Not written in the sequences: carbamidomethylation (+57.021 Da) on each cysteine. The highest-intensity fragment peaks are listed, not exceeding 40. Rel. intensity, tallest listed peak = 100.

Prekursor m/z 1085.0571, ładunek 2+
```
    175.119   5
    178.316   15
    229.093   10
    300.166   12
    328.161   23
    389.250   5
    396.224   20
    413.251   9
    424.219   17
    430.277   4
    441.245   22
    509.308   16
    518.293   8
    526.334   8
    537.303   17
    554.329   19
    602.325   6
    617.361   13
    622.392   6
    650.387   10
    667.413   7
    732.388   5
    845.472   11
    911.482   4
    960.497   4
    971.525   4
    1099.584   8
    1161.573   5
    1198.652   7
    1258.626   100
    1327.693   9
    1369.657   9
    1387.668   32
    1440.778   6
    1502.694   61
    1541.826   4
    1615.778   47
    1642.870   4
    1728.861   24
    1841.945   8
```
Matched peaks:
* 175.119 = y1 +R
* 389.250 = y3 +TL
* 518.293 = y4 +E
* 617.361 = y5 +V
* 732.388 = y6 +D
* 845.472 = y7 +L
* 960.497 = y8 +D
* 1161.573 = y10 +SN
* 1258.626 = y11 +P
* 1387.668 = y12 +E
* 1502.694 = y13 +D
* 1615.778 = y14 +L
* 1728.861 = y15 +L
* 1841.945 = y16 +L
* 229.093 = b3 +GGN
* 328.161 = b4 +V
* 441.245 = b5 +L
* 554.329 = b6 +L
* 667.413 = b7 +L
* 911.482 = b9 +DE
* 1369.657 = y12-H2O
* 424.219 = b5-NH3
* 537.303 = b6-NH3
* 650.387 = b7-NH3
* 300.166 = a4
* 413.251 = a5
* 526.334 = a6
Possible identities:
1) GGNVLLLDEPSNDLDVETLR	0.99
Modifications: none
Calculated monoisotopic mass: 2168.0961 Da
Intensity explained: 82%
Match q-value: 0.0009
Measured neutral mass: 2168.100 Da
Stretches of unproven order: G1-N3, S11-N12, T18-L19

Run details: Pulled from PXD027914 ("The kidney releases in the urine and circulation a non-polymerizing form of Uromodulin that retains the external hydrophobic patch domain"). Proteins were subjected to digestion with trypsin. Dissociation method: HCD.